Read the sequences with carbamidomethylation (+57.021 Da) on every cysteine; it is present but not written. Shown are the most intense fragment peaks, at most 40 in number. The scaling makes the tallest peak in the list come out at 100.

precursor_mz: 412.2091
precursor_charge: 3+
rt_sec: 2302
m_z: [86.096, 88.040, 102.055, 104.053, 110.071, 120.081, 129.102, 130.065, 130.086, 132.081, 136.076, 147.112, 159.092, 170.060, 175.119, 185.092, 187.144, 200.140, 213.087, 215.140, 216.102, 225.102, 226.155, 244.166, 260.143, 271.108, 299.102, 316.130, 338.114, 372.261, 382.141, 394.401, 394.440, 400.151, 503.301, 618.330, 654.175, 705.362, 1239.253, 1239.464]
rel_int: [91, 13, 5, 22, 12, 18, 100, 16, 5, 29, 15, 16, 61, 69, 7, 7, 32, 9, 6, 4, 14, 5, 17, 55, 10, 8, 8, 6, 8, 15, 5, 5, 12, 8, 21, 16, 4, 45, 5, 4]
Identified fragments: 147.11 [y(1) +K], 244.17 [y(2) +P], 372.26 [y(3) +K], 503.30 [y(4) +M], 618.33 [y(5) +D], 705.36 [y(6) +S], 316.13 [b(2) +WE], 129.10 [y(1)-H2O], 130.09 [y(1)-NH3], 226.16 [y(2)-H2O], 187.14 [int(TL-CO)], 215.14 [int(TL)], 260.14 [int(MK)], 86.10 [imm(L/I)], 88.04 [imm(D)], 102.06 [imm(E)], 104.05 [imm(M)], 159.09 [imm(W)]
Proposed peptides: {"WETLSDMKPK": "99%"}
Elemental formula: C55H87N13O17S
Precursor error: -0.7 ppm
Explained intensity: 66%
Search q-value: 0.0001
From protein: Golgi resident protein GCP60 (G4M014)
Species: Schistosoma mansoni
Neutral mass: 1233.605 Da
Residues whose order the peaks leave open: W1-E2, T3-L4

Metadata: The sample comes from Schistosoma mansoni. Recorded for this sample: material: esophageal fragment; time: adult, 45 days after mouse infection. Digestion was done with trypsin.